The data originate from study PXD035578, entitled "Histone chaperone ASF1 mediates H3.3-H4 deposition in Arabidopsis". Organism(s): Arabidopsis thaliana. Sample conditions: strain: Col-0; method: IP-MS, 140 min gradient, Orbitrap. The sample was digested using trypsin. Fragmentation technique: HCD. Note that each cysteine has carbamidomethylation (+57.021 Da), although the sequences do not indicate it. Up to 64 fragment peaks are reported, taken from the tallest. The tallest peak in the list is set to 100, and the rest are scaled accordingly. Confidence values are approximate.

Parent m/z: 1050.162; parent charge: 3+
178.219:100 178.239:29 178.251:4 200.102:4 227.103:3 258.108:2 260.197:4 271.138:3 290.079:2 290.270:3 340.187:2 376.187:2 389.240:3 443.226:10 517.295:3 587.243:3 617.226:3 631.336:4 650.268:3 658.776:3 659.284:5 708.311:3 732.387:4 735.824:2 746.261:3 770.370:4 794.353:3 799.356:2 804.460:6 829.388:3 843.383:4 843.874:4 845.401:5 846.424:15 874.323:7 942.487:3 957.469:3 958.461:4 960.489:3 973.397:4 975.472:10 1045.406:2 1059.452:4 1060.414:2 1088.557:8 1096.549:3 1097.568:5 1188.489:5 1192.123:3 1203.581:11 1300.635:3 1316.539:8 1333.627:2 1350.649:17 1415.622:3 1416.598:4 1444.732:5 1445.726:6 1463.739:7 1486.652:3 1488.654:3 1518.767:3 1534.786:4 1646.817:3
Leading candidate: KNAEPTECEEQVAQALFDLENTNQELK (0.99)
Modified residues: only the fixed ones
Elemental formula: C132H210N36O51S
Calculated mass: 3147.4666 Da
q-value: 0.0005
Observed mass: 3147.464 Da
Residues whose order the peaks leave open: K1-E4, P5-E7, C8-E9, L26-K27
Peak labels:
178.219 100 none
178.239 29 none
178.251 4 none
200.102 4 none
227.103 3 none
258.108 2 none
260.197 4 y(2)
271.138 3 int AQA
290.079 2 none
290.270 3 none
340.187 2 none
376.187 2 int LFD
389.240 3 y(3)
443.226 10 b(4)
517.295 3 y(4)
587.243 3 none
617.226 3 int PTECE
631.336 4 y(5)
650.268 3 b(11)-NH3++
658.776 3 b(11)++
659.284 5 none
708.311 3 b(12)++
732.387 4 y(6)
735.824 2 none
746.261 3 none
770.370 4 b(7)
794.353 3 none
799.356 2 b(14)-NH3++
804.460 6 none
829.388 3 none
843.383 4 b(15)++
843.874 4 none
845.401 5 none
846.424 15 y(7)
874.323 7 none
942.487 3 none
957.469 3 y(8)-H2O
958.461 4 y(8)-NH3
960.489 3 none
973.397 4 none
975.472 10 y(8)
1045.406 2 none
1059.452 4 b(9)
1060.414 2 none
1088.557 8 y(9)
1096.549 3 none
1097.568 5 none
1188.489 5 b(10)
1192.123 3 none
1203.581 11 y(10)
1300.635 3 none
1316.539 8 b(11)
1333.627 2 y(11)-NH3
1350.649 17 y(11)
1415.622 3 b(12)
1416.598 4 none
1444.732 5 none
1445.726 6 y(12)-H2O
1463.739 7 y(12)
1486.652 3 b(13)
1488.654 3 none
1518.767 3 none
1534.786 4 y(13)
1646.817 3 none